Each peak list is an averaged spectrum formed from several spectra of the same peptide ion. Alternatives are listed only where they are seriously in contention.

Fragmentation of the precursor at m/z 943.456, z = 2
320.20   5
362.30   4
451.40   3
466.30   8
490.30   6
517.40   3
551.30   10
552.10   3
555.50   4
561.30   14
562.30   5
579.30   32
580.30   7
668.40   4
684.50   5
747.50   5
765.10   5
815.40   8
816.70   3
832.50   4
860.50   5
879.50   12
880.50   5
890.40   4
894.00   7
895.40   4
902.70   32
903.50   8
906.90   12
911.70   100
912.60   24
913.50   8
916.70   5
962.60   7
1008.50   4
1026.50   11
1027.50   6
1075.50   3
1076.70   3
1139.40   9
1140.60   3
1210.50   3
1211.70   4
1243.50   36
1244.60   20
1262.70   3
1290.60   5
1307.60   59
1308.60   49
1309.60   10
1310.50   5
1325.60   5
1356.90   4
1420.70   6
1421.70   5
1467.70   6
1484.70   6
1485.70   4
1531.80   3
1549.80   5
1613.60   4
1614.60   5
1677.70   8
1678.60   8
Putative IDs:
#1 HAEQLPALFNGM[+15.9949]PMGTR [fairly high, 95%]
Molecular formula: C81H128N24O24S2 | Calculated monoisotopic mass: 1884.8975 Da | Matched intensity: 42% | Bond coverage: 8 of 16 | Protein's organism: Escherichia coli | Residues the ladder does not order: H1-A2, E3-Q4, N10-M12, P13-R17
Assigned peaks:
320.20   5 b3-H2O
362.30   4 unassigned
451.40   3 unassigned
466.30   8 b4
490.30   6 unassigned
517.40   3 unassigned
551.30   10 a5
552.10   3 unassigned
555.50   4 unassigned
561.30   14 y5 or b5-H2O
562.30   5 unassigned
579.30   32 b5
580.30   7 b5 iso1
668.40   4 unassigned
684.50   5 unassigned
747.50   5 unassigned
765.10   5 unassigned
815.40   8 unassigned
816.70   3 unassigned
832.50   4 a8
860.50   5 b8
879.50   12 y8
880.50   5 y8 iso1
890.40   4 unassigned
894.00   7 unassigned
895.40   4 unassigned
902.70   32 unassigned
903.50   8 unassigned
906.90   12 unassigned
911.70   100 unassigned
912.60   24 unassigned
913.50   8 unassigned
916.70   5 unassigned
962.60   7 unassigned
1008.50   4 y9-H2O
1026.50   11 y9
1027.50   6 y9 iso1
1075.50   3 unassigned
1076.70   3 unassigned
1139.40   9 y10
1140.60   3 y10 iso1
1210.50   3 y11
1211.70   4 unassigned
1243.50   36 unassigned
1244.60   20 unassigned
1262.70   3 unassigned
1290.60   5 y12-NH3
1307.60   59 y12
1308.60   49 y12 iso1
1309.60   10 unassigned
1310.50   5 unassigned
1325.60   5 b12
1356.90   4 unassigned
1420.70   6 y13
1421.70   5 y13 iso1
1467.70   6 unassigned
1484.70   6 unassigned
1485.70   4 unassigned
1531.80   3 y14-NH3
1549.80   5 unassigned
1613.60   4 unassigned
1614.60   5 unassigned
1677.70   8 y15
1678.60   8 y15 iso1

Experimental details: The biological material was derived from Escherichia coli. The peptide ions were fragmented by CID. Low-resolution MS/MS; allow 0.5 m/z on fragment masses.